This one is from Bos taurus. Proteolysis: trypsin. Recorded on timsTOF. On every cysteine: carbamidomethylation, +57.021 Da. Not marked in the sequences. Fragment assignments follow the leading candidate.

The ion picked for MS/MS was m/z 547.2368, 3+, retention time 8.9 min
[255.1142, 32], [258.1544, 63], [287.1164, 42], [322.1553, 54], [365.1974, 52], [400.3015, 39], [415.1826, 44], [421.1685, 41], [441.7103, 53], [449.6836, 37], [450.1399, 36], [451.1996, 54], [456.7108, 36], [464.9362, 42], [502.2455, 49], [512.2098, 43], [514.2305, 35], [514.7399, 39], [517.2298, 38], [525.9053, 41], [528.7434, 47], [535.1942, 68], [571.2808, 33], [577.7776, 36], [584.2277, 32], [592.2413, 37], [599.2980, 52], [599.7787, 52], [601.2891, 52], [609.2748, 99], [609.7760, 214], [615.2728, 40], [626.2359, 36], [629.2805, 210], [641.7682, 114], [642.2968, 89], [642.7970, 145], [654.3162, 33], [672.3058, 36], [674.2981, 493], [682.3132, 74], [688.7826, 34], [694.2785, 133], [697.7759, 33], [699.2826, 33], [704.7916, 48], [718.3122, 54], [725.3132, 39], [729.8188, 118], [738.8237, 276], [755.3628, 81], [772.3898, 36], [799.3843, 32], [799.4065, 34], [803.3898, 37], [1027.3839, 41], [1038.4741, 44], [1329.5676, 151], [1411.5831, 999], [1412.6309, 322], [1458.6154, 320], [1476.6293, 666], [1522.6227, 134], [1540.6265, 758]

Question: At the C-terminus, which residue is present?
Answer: It is arginine (R).

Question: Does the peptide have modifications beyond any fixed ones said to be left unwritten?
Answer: Yes; oxidation on M8 and oxidation on M12.

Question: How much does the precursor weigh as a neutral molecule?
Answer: M = (m/z − 1.00728) × 3 = 1638.689 Da.

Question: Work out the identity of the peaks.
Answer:
y2 +M(+15.99)R 322.1553
y3 +E 451.1996
y5 +EN 694.2785
y6++ +M(+15.99) 421.1685
y8 +DA 1027.3839
y9++ +R 592.2413
y10++ +V 641.7682
y11 +E 1411.5831
y12 +E 1540.6265
b7 799.3843
y2-CH4SO 258.1544
y10-CH4SO++ 609.7760
y11-NH3++ 697.7759
y12-CH4SO 1476.6293
y12-H2O 1522.6227
precursor-CH4SO+++ 525.9053

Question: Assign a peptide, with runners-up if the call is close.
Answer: VEEVRDAM(+15.99)ENEM(+15.99)R
P(correct): 99%

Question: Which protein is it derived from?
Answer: MICOS complex subunit MIC60 (IMMT, F1MXX0), residues 452 to 464.

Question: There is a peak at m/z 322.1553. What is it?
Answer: Peak m/z 322.1553 -> y2: the last 2 residues (MR), charge 1+.

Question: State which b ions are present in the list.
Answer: b7.

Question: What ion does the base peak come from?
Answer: m/z 1411.5831 represents y11, namely the last 11 residues (EVRDAMENEMR), charge 1+.